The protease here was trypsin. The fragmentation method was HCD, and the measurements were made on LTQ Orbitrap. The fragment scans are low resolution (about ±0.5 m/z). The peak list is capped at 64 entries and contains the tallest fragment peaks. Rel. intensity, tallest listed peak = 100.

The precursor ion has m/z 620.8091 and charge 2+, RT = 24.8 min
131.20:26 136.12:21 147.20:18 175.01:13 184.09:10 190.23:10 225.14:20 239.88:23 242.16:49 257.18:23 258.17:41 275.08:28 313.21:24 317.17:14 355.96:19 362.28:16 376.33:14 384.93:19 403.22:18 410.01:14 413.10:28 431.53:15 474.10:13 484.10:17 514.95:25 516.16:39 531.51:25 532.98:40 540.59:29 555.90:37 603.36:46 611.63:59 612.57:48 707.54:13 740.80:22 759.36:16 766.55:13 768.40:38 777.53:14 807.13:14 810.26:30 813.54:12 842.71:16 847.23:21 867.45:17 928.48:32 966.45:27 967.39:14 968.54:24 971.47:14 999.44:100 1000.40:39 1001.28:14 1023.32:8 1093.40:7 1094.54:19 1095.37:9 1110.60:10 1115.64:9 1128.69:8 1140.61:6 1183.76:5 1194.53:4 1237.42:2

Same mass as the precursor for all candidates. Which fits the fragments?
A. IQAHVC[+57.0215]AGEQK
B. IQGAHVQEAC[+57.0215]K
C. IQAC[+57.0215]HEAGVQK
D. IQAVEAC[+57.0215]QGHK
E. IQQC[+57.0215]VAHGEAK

It's C: IQAC[+57.0215]HEAGVQK. Series b and y, matched ions: 9 for A, 4 for B, 14 for C, 7 for D and 7 for E.

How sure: 0.99
What each peak is:
147.20  y1
225.14  b2-NH3
242.16  b2
257.18  y2-H2O
258.17  y2-NH3
275.08  y2
313.21  b3
384.93  y7++
611.63  prec-H2O++
768.40  y7
810.26  b7
867.45  b8
928.48  y8
966.45  b9
967.39  b9 13C
999.44  y9
1000.40  y9 13C
1094.54  b10
1095.37  b10 13C